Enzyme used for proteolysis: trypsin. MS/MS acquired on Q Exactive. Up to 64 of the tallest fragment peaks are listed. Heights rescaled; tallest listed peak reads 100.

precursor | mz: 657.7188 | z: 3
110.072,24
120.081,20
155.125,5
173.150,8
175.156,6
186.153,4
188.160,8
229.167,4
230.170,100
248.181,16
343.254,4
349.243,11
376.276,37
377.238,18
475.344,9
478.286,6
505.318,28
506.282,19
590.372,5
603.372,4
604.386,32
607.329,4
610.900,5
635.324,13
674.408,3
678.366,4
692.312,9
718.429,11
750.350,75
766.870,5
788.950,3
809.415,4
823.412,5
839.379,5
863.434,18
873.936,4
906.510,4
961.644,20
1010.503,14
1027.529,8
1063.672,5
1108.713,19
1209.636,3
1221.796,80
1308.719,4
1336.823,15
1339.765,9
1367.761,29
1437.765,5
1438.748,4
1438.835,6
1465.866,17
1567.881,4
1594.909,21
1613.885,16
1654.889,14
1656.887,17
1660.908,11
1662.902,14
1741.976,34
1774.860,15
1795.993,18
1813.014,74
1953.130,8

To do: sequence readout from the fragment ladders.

The uncharged mass of the precursor at m/z 657.7188 (3+) is 1970.135 Da.

y series read C-terminus first; origin at water plus a proton (19.018):
y1 376.276: +357.258 = K(+229.16)
y2 505.318: +129.042 = E
y3 604.386: +99.068 = V
y4 961.644: +357.258 = K(+229.16)
y5 1108.713: +147.069 = F
y6 1221.796: +113.083 = L/I
y7 1336.823: +115.027 = D
y8 1465.866: +129.043 = E
y9 1594.909: +129.043 = E
Interval from the last y ion to the full peptide (MH+): 376.23 = F with the terminal +229.16

Take a proton (1.007) as the start and read the b series from the N-terminus:
b1 377.238: +376.231 = F with the terminal +229.16
b2 506.282: +129.044 = E
b3 635.324: +129.042 = E
b4 750.350: +115.026 = D
b5 863.434: +113.084 = L/I
b6 1010.503: +147.069 = F
b7 1367.761: +357.258 = K(+229.16)
How far from the last b ion to MH+ minus water? 585.37 = a gap of unknown composition

Assigned peptide (tmt)-FEEDLFK(tmt)VEK(tmt), theoretical mass 1970.133 Da. Telling L from I takes more than these masses.

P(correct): 99%
Peak assignments: {"120.08": "imm F", "230.17": "tag ion", "349.24": "a1", "376.28": "y1", "377.24": "b1", "478.29": "a2", "505.32": "y2", "506.28": "b2", "604.39": "y3", "607.33": "a3", "635.32": "b3", "750.35": "b4", "788.95": "y9-H2O²⁺", "863.43": "b5", "961.64": "y4", "1010.50": "b6", "1108.71": "y5", "1221.80": "y6", "1336.82": "y7", "1339.77": "a7", "1367.76": "b7", "1465.87": "y8", "1594.91": "y9"}